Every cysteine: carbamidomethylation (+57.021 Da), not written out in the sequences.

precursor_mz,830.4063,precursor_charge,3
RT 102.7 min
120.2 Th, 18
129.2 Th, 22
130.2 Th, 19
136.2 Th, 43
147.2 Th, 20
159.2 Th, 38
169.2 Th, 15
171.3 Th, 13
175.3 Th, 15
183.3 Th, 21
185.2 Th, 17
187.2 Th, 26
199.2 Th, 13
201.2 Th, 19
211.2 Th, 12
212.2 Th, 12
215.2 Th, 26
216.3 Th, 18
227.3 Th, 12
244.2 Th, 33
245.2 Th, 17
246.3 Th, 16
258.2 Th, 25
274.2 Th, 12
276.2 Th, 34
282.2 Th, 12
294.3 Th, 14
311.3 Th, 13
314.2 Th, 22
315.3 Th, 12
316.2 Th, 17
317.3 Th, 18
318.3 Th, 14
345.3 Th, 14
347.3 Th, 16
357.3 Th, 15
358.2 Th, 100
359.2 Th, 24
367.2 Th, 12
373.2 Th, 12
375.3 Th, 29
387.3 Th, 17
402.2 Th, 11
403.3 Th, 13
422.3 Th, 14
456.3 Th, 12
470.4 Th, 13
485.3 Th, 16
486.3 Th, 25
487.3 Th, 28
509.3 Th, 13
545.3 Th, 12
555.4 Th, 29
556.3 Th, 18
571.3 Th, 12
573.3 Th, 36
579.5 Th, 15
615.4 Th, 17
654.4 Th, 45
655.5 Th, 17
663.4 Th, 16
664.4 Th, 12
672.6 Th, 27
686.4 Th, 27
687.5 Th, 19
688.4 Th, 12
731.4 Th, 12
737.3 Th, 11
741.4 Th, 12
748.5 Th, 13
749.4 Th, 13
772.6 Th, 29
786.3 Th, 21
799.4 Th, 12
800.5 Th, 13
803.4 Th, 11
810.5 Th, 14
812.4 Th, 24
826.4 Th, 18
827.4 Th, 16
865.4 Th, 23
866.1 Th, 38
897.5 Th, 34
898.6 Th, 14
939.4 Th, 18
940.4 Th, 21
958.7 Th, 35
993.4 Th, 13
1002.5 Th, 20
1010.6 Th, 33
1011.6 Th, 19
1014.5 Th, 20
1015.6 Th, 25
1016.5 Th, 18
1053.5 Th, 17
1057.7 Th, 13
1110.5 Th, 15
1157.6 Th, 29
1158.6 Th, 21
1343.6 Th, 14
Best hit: (-17.03)-QVM(+15.99)QSWADAEWFLNRPALAEK
Conf.: 0.99
Next best: none
Elemental formula: C113H165N29O33S
Monoisotopic mass: 2488.1845 Da
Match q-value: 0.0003
Observed mass: 2488.197 Da
Assignments: imm F = 120.2; y1-18 = 129.2; y1 = 147.2; imm W = 159.2; b2 = 211.2; y2-18 = 258.2; y2 = 276.2; y3 = 347.3; b3 = 358.2; b3+i = 359.2; b4 = 486.3; b5-18 = 555.4; b5 or b10^2 = 573.3; b6-18 = 741.4; b7-18 = 812.4; y15^2 = 866.1; y16^2 = 958.7; y17^2 = 1002.5; b17^2 = 1015.6

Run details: Digested with trypsin. These spectra were measured on Orbitrap Fusion Lumos. The fragment scans are low resolution (about ±0.5 m/z).